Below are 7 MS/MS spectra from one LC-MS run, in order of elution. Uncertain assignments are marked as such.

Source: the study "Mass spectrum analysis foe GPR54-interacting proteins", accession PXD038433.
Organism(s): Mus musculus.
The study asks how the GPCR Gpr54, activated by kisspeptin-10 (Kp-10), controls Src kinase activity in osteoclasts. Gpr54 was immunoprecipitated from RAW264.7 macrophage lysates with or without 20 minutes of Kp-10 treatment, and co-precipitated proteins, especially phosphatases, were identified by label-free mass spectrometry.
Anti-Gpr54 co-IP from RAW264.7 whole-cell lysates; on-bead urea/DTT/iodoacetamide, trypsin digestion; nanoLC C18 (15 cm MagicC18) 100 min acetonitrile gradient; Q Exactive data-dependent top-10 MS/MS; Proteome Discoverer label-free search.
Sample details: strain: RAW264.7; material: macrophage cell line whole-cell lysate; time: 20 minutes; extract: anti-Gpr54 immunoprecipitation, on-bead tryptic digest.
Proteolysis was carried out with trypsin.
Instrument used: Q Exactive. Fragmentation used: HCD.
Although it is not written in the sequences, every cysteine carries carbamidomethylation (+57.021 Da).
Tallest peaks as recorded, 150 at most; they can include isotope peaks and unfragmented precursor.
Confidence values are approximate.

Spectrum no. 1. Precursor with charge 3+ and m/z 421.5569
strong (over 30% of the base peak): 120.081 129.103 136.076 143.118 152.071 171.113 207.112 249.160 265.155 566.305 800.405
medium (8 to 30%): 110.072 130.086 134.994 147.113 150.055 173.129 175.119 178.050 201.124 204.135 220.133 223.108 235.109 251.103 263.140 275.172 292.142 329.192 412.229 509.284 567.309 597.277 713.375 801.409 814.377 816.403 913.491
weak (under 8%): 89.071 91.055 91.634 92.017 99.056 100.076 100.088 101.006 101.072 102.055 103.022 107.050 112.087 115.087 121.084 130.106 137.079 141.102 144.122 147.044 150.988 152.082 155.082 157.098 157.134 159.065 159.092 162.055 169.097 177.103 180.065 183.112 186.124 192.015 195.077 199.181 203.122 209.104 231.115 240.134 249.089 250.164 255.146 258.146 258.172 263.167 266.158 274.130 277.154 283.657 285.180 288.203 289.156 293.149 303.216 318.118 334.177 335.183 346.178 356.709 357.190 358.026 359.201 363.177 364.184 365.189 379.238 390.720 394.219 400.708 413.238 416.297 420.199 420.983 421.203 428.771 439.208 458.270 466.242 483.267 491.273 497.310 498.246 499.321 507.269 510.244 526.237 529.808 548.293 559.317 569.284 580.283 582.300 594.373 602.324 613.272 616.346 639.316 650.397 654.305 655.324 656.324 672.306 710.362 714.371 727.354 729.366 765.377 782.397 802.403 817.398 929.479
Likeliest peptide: none found

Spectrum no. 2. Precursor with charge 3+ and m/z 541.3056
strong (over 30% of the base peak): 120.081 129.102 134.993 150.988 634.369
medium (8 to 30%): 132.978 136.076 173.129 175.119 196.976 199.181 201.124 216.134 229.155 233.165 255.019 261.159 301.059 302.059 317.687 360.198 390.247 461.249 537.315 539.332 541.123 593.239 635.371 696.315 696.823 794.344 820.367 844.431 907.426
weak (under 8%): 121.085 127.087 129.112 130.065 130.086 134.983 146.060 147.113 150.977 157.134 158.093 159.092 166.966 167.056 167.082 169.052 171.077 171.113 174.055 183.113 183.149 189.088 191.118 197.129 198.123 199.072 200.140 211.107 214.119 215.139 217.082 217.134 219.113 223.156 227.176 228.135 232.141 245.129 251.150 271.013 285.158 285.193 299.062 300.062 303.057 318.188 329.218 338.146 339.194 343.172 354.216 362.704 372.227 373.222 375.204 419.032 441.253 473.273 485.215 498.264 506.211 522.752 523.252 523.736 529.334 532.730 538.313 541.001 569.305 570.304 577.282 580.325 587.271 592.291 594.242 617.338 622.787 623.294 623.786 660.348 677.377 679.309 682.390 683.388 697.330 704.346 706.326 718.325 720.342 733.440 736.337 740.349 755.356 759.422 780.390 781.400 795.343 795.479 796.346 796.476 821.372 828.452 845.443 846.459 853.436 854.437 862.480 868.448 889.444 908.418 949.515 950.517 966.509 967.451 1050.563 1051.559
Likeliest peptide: (carb)-SKITVTSEVPFSKR (very low) / SK(carb)ITVTSEVPFSKR (very low)
Ions assigned, assuming the first: 634.369 = y5; 120.081 = Imm-F; 317.687 = y5^2; 635.371 = y5 M+1; 175.119 = y1; 537.315 = y4; 390.247 = y3; 682.390 = y12^2; 318.188 = y5^2 M+1; 617.338 = y5-17; 1050.563 = y9; 733.440 = y6; 949.515 = y8; 228.135 = b4-18^2; 1051.559 = y9 M+1; 862.480 = y7; 660.348 = b12^2; 473.273 = b4; 538.313 = y4 M+1; 372.227 = b3; 121.085 = Imm-F M+1; 373.222 = y3-17; 950.517 = y8 M+1; 158.093 = y1-17; 354.216 = b3-18

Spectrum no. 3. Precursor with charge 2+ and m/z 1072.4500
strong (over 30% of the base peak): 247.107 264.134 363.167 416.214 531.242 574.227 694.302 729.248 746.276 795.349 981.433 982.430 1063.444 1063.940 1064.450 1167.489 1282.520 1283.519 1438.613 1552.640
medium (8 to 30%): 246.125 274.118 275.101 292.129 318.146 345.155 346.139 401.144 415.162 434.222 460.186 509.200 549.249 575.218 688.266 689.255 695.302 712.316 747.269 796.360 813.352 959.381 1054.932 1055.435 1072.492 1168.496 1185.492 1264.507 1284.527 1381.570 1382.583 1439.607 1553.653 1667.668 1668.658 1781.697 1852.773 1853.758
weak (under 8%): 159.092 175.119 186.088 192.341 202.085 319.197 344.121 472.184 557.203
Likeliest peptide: no confident match

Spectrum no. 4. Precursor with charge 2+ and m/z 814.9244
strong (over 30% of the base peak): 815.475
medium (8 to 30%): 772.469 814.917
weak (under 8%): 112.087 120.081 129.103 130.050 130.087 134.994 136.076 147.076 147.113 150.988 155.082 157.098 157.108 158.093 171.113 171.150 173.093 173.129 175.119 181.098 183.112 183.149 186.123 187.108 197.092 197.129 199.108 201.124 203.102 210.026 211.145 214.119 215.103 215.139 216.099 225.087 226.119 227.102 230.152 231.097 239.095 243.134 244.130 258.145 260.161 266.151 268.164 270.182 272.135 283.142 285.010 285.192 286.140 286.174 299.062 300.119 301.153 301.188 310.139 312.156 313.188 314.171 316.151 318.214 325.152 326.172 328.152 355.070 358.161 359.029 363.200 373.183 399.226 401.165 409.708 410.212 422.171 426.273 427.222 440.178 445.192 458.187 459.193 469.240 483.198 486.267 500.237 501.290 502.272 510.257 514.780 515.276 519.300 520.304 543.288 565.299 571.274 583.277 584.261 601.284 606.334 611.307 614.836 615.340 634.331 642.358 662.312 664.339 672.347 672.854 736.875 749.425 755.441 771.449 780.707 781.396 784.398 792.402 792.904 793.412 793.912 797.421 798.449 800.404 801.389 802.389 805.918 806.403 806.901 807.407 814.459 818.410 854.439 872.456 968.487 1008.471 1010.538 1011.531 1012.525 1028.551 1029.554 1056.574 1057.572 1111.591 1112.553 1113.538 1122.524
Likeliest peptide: (carb)-IEDVTPIPSDSTRR (fairly high)
Ions assigned: 814.917 = prec^2; 806.403 = prec-17^2; 793.412 = b7-18; 129.103 = a1; 519.300 = y4; 175.119 = y1; 614.836 = y11^2; 806.901 = prec-17^2 M+1; 401.165 = b3; 199.108 = internal TP; 157.098 = b1; 672.347 = y12^2; 171.113 = internal TP-28; 514.780 = y9^2; 615.340 = y11^2 M+1; 801.389 = y7-17; 409.708 = y7^2; 818.410 = y7; 565.299 = y10^2; 1011.531 = y9-17; 1028.551 = y9; 1112.553 = y10-17; 601.284 = b5; 500.237 = b4; 215.103 = internal DV; 805.918 = prec-18^2; 187.108 = internal DV-28; 800.404 = y7-18; 510.257 = internal PIPSD; 1010.538 = y9-18; 201.124 = internal VT; 211.145 = internal PI; 583.277 = b5-18; 410.212 = y7^2 M+1; 286.140 = b2; 606.334 = y11-17^2; 1111.591 = y10-18; 634.331 = y5; 736.875 = y13^2; 258.145 = a2; 807.407 = prec-17^2 M+2; 300.119 = internal PSD; 183.149 = internal PI-28; 1029.554 = y9 M+1; 672.854 = y12^2 M+1; 158.093 = y1-17; 802.389 = y7-17 M+1; 502.272 = y4-17; 316.151 = internal DVT; 445.192 = internal EDVT; 181.098 = internal TP-18; 173.129 = internal VT-28; 520.304 = y4 M+1; 183.112 = internal VT-18; 112.087 = Imm-R-17; 501.290 = y4-18; 157.108 = y1-18

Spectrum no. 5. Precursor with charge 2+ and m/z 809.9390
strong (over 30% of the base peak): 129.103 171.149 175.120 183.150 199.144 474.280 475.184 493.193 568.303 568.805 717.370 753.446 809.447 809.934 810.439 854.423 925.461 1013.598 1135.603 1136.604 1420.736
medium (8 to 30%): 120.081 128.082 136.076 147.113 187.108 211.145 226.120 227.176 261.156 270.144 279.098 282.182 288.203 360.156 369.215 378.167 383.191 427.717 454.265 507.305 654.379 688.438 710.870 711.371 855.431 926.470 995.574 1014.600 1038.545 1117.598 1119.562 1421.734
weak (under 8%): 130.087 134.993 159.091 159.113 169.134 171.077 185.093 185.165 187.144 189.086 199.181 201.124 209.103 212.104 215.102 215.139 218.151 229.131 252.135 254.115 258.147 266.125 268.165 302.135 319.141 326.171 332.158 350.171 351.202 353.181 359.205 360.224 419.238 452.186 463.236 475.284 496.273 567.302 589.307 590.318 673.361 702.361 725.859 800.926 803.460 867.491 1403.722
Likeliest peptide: (fo)-YSVDIPLDKTVVNK (medium) / YS(fo)VDIPLDKTVVNK (very low)
Ions assigned, assuming the first: 1013.598 = y9; 809.934 = prec^2; 493.193 = b4; 129.103 = y1-18; 810.439 = prec^2 M+1; 475.184 = b4-18; 378.167 = b3; 1014.600 = y9 M+1; 279.098 = b2; 360.156 = b3-18; 136.076 = Imm-Y; 507.305 = y9^2; 454.265 = internal PLDK; 147.113 = y1; 654.379 = internal PLDKTV; 688.438 = y6; 261.156 = y2; 302.135 = internal SVD; 350.171 = a3; 803.460 = y7; 800.926 = prec-18^2; 360.224 = y3; 326.171 = internal DIP; 130.087 = y1-17

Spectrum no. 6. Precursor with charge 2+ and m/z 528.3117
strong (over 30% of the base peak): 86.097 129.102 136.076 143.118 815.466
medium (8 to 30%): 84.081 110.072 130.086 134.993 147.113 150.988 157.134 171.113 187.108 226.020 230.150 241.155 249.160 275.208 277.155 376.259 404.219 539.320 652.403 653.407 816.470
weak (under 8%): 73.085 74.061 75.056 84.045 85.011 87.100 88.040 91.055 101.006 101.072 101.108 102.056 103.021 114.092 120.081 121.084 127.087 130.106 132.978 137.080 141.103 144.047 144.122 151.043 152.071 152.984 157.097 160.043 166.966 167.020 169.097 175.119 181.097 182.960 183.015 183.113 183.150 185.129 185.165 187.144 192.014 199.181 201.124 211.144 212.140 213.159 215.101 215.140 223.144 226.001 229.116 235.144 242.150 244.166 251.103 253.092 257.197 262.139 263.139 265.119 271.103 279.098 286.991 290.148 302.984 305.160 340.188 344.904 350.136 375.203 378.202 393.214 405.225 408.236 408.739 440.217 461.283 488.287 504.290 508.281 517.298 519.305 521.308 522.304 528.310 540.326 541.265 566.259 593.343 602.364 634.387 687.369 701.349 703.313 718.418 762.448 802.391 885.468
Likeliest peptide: (fo)-IVYLYTKK (fairly high)
Ions assigned: 136.076 = Imm-Y; 86.097 = Imm-L/I; 129.102 = y1-18; 815.466 = y6; 652.403 = y5; 539.320 = y4; 84.081 = Imm-K-17; 230.150 = internal TK; 249.160 = internal YL-28; 241.155 = b2; 376.259 = y3; 147.113 = y1; 275.208 = y2; 816.470 = y6 M+1; 277.155 = internal YL; 404.219 = b3; 130.086 = y1-17; 653.407 = y5 M+1; 408.236 = y6^2; 540.326 = y4 M+1; 137.080 = Imm-Y M+1; 393.214 = internal YTK; 213.159 = a2; 223.144 = b2-18; 87.100 = Imm-L/I M+1; 440.217 = internal YLY; 235.144 = internal VY-28; 521.308 = y4-18; 528.310 = prec^2; 405.225 = b3 M+1; 265.119 = internal YT; 263.139 = internal VY; 212.140 = internal TK-18; 130.106 = y1-18 M+1; 257.197 = y2-18; 541.265 = internal YLYT; 114.092 = a1; 74.061 = Imm-T; 519.305 = prec-18^2; 634.387 = y5-18; 408.739 = y6^2 M+1; 517.298 = b4; 375.203 = internal YTK-18; 378.202 = internal LYT; 101.108 = Imm-K

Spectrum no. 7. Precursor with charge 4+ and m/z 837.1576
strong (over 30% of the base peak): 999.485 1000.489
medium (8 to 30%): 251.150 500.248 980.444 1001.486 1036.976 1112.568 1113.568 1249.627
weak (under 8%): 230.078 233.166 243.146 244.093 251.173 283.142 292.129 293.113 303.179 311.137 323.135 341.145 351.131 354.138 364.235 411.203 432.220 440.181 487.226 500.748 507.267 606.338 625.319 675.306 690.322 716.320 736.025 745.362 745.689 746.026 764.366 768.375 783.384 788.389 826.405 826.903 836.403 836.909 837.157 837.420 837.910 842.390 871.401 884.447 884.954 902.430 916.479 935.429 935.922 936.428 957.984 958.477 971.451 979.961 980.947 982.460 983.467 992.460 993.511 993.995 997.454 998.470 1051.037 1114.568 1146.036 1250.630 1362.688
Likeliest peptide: (carb)-ADNKFNKEQQNAFYEILHLPNLNEEQR (low) / ADNKFNK(carb)EQQNAFYEILHLPNLNEEQR (very low)
Ions assigned, assuming the first: 999.485 = y8; 1000.489 = y8 M+1; 1112.568 = y9; 1001.486 = y8 M+2; 1249.627 = y10; 1113.568 = y9 M+1; 500.248 = y8^2; 251.150 = internal LH; 303.179 = y2; 1250.630 = y10 M+1; 982.460 = y8-17; 902.430 = y7; 675.306 = y5; 884.954 = y14^2 M+1; 983.467 = y8-17 M+1; 871.401 = b14^2; 884.447 = y14^2; 745.689 = b18^3 M+1; 837.157 = prec^4; 746.026 = b18^3 M+2; 788.389 = y6; 500.748 = y8^2 M+1; 432.220 = y3; 992.460 = b16^2; 957.984 = y15^2; 1114.568 = y9 M+2; 1362.688 = y11; 745.362 = b18^3; 293.113 = internal YE; 993.511 = y16^2; 487.226 = b8-17^2; 440.181 = internal FYE; 625.319 = y10^2; 716.320 = b12^2; 364.235 = internal ILH; 243.146 = internal NK; 283.142 = internal FY-28; 311.137 = internal FY; 230.078 = b2; 244.093 = internal NE